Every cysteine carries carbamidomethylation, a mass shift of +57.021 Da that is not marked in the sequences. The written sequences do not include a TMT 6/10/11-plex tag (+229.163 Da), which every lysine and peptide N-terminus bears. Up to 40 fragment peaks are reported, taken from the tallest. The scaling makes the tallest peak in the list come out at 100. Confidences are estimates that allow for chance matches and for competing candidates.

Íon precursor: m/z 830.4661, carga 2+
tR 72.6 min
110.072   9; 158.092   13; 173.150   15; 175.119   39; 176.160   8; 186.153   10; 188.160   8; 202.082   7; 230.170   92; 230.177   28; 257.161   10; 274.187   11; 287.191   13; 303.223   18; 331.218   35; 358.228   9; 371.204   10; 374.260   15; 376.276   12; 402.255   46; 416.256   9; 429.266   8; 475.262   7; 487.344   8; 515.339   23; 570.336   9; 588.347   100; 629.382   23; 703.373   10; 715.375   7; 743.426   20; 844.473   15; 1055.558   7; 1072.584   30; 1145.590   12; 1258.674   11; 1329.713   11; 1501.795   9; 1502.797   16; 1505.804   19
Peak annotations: y1-NH3 at 158.092, y1 at 175.119, int(SN) at 202.082, tag ion at 230.170, y2-NH3 at 257.161, y2 at 274.187, a1 at 303.223, b1 at 331.218, y3-NH3 at 371.204, a2 at 374.260, b2 at 402.255, y4 at 475.262, a3 at 487.344, b3 at 515.339, y5-H2O at 570.336, y5 at 588.347, b4 at 629.382, y6 at 703.373, b5 at 743.426, b6 at 844.473, b8-NH3 at 1055.558, b8 at 1072.584, y10 at 1145.590, y11 at 1258.674, y12 at 1329.713
Plausible peptides: {"TALNNTLDLSNVR": 0.99}
Modifications: only the fixed ones; Elemental formula: C67[13C]4H123N20[15N]O24; Monoisotopic mass: 1658.9154 Da; Mass error: +1.3 ppm; Matched intensity: 76%; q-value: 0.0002; Protein match: WASH complex subunit 5 (WASHC5, Q12768); Residues: 312-324; Precursor neutral mass: 1658.918 Da; Order not shown by the fragments: S10-N11

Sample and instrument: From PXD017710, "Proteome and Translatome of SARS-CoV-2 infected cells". The sample comes from Homo sapiens. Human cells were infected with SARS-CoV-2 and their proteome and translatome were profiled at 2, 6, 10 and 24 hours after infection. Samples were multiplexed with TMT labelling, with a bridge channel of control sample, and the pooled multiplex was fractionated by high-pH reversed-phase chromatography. Sample details: run type: fraction series; material: cells; fraction: 5. Peptides were generated by digestion with trypsin. How were the spectra acquired? On Q Exactive HF, using HCD.